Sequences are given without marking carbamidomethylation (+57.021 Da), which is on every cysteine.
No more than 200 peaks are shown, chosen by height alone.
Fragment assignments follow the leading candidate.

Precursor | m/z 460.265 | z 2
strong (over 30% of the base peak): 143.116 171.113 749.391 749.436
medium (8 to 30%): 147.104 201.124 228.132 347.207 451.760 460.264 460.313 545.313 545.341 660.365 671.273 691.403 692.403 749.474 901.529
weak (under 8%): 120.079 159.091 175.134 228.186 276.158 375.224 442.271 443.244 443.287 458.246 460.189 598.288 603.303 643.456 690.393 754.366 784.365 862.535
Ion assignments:
y2 +EK: 276.158
y3 +V: 375.224
y5 +GI: 545.341
y6 +F: 692.403
y7 +G: 749.436
b2 +GI: 171.113
b3 +G: 228.132
b6 +FGI: 545.313
a2: 143.116
parent-NH3++: 451.760
immonium F: 120.079
Shortlist:
* GIGFGIVEK (probable)
Theoretical neutral mass: 918.5175 Da
Bond coverage: 5 of 8
Precursor neutral mass: 918.515 Da

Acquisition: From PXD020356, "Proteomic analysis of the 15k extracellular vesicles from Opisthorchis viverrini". This one is from Opisthorchis viverrini. Sample conditions: material: extracellular vesicles pelleting at 15,000 g (microvesicles); extract: EV cargo (luminal) proteins. Digestion: trypsin. These spectra were measured on TripleTOF 6600.